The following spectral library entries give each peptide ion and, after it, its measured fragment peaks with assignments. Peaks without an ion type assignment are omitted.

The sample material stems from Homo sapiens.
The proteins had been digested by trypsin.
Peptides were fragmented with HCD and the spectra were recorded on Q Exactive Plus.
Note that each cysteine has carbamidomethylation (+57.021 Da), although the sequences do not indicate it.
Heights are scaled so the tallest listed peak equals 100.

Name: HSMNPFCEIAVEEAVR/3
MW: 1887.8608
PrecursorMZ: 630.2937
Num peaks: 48
102.055 19 imm E
104.053 5 imm M
110.072 20 imm H
120.081 38 imm F
133.043 25 imm C(cam)
143.118 11 int(AV-CO)
157.133 9 int(IA-CO)
158.092 5 y1-NH3
171.113 10 int(AV)
175.119 36 y1
185.129 7 int(IA)
201.123 9 int(VE-CO)
225.098 10 b2
229.118 5 int(VE)
257.161 2 y2-NH3
262.085 5 int(CE-CO)
274.187 8 y2
284.123 17 b5++
284.196 2 int(IAV)
290.080 22 int(CE)
328.199 5 y3-NH3
345.225 14 y3
356.139 2 b3
357.656 10 b6++
429.198 2 int(AVEE)
437.671 8 b7++
442.186 6 a4
452.174 3 b4-H2O
470.182 90 b4
474.267 25 y4
502.192 6 b8++
534.203 5 int(PFCE)
567.235 4 b5
603.309 46 y5
686.307 5 a6
697.280 5 b6-NH3
702.377 52 y6
714.300 32 b6
773.415 100 y7
874.329 9 b7
886.497 22 y8
975.385 2 a8
985.359 2 b8-H2O
1003.374 46 b8
1015.541 20 y9
1116.455 5 b9
1175.574 20 y10
1187.497 5 b10
Confidence: 99%